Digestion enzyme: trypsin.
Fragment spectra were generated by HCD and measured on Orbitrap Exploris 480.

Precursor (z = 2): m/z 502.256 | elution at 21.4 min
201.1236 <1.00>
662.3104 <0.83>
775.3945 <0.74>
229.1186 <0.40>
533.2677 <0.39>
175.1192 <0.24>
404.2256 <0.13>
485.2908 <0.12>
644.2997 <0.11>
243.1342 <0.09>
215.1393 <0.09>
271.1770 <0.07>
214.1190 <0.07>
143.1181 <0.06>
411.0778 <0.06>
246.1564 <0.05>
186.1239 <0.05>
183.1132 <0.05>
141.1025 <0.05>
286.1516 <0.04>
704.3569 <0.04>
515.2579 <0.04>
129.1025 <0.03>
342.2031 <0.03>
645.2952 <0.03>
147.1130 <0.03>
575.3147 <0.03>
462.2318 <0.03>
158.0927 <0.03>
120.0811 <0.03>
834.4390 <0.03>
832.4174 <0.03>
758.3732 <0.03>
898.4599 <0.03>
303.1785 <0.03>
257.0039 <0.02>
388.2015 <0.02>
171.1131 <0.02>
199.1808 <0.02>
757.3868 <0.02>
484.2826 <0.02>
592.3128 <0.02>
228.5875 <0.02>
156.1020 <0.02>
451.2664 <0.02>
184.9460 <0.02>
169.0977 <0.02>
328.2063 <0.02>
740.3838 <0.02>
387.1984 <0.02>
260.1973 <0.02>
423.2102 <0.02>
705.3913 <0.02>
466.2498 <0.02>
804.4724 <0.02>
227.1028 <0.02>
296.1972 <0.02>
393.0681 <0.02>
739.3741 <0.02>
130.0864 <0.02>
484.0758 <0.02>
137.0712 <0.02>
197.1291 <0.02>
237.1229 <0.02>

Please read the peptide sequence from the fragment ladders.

The 2+ precursor at m/z 502.256 corresponds to a neutral mass of 1002.497 Da.

With water plus a proton (19.018) as the starting point, the y ladder from the C-terminus reads:
y1 175.1192: +156.1014 = R
y2 303.1785: +128.0593 = Q
y3 404.2256: +101.0471 = T
y4 533.2677: +129.0421 = E
y5 662.3104: +129.0427 = E
y6 775.3945: +113.0841 = L/I
Gap from the last y ion to MH+: 228.11 = a gap consistent with D + L/I, or E + V, or M + P

b series, read from the N-terminus, starting from a proton (1.007):
b2 229.1186: +228.1113 = a gap consistent with D + L/I, or E + V, or M + P
b3 342.2031: +113.0845 = L/I

What the steps support is <228.1113>LEETQR; they leave the rest open. L = Leu or Ile.

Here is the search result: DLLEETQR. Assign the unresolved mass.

228.1113 Da is DL, whose residues add up to 228.111.
Total: 1002.498 Da calculated, 1002.497 Da from the precursor.

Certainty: 99%
Assigned peaks:
mz,ion
201.1236,a2
662.3104,y5
775.3945,y6
229.1186,b2
533.2677,y4
175.1192,y1
404.2256,y3
644.2997,y5-H2O
243.1342,int(LE)
215.1393,int(LE-CO)
286.1516,y2-NH3
515.2579,y4-H2O
342.2031,b3
158.0927,y1-NH3
758.3732,y6-NH3
303.1785,y2
388.2015,y6++
757.3868,y6-H2O
387.1984,y3-NH3